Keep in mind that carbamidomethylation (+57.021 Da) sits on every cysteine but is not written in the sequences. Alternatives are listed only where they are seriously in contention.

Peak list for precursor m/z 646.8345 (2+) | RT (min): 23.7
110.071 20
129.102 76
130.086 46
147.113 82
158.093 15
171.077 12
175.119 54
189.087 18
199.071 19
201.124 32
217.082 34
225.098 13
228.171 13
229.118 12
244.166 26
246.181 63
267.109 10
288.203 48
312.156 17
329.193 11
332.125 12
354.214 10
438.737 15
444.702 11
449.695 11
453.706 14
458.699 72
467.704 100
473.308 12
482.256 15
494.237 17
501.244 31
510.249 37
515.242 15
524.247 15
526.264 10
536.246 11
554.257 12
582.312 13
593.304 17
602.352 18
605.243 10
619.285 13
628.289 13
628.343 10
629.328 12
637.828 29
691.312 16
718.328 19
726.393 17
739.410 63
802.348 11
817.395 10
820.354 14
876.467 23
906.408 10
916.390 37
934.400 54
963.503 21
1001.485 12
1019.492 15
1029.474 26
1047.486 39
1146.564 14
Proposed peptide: ESLSHHENIVK
Probability: 99%
PTMs: none
Formula: C55H89N17O19
Error: +1.8 ppm
Matched intensity: 72%
Species: Homo sapiens
Order taken from the database: none
Fragment ions:
110.071  imm H
129.102  y1-H2O
130.086  y1-NH3
147.113  y1
189.087  a2
199.071  b2-H2O
201.124  int. SL
217.082  b2
225.098  int. SH
228.171  y2-H2O
246.181  y2
267.109  int. HE
312.156  b3-H2O
438.737  y7++
458.699  b8-H2O++
467.704  b8++
473.308  y4
482.256  y8++
494.237  int. HENI
515.242  b9-H2O++
524.247  b9++
526.264  a5
536.246  b5-H2O
554.257  b5
582.312  y10++
602.352  y5
637.828  prec-H2O++
691.312  b6
739.410  y6
802.348  b7-H2O
820.354  b7
876.467  y7
906.408  a8
916.390  b8-H2O
934.400  b8
963.503  y8
1019.492  a9
1029.474  b9-H2O
1047.486  b9
1146.564  b10

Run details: This one is from Homo sapiens. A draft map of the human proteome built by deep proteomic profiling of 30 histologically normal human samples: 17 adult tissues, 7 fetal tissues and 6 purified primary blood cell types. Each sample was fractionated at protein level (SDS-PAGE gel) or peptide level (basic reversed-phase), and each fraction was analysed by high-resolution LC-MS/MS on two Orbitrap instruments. Experimental condition: clinical group: histologically normal; time: adult; material: ovary; extract: SDS-PAGE gel protein fractionation; method: gel fractionation, LTQ Orbitrap Elite; fraction: 07. Enzyme: trypsin. Fragmentation used: HCD.